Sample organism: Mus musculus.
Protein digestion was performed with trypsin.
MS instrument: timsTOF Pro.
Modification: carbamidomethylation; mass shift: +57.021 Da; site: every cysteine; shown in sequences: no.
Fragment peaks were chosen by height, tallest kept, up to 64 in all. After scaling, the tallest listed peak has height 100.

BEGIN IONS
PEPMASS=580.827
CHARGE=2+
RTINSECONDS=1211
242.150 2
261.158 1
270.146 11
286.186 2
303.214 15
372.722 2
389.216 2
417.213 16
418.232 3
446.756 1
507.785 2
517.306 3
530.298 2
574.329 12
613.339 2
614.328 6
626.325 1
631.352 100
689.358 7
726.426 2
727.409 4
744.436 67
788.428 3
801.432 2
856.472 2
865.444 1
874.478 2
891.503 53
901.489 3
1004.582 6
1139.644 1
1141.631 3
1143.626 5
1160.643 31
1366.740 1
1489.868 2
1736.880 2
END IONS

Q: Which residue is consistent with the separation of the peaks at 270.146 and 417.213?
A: The residue matching the gap of 147.067 is phenylalanine (F), residue mass 147.068.

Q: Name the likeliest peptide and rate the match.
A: [Formyl]-QIFLGGVDKR (confidence 0.90)

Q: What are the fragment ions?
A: 242.15 is a2+; 261.16 is int. IF; 270.15 is b2+; 286.19 is y2-NH3+; 303.21 is y2+; 372.72 is y7++; 389.22 is a3+; 417.21 is b3+; 517.31 is y4+; 530.30 is b4+; 574.33 is y5+; 613.34 is y6-H2O+; 614.33 is y6-NH3+; 626.33 is b6-H2O+; 631.35 is y6+; 726.43 is y7-H2O+; 727.41 is y7-NH3+; 744.44 is y7+; 874.48 is y8-NH3+; 891.50 is y8+; 1004.58 is y9+; 1160.64 is prec+

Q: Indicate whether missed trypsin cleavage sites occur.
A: Number missed: 1, directly after K9.

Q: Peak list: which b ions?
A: b2, b3 and b4.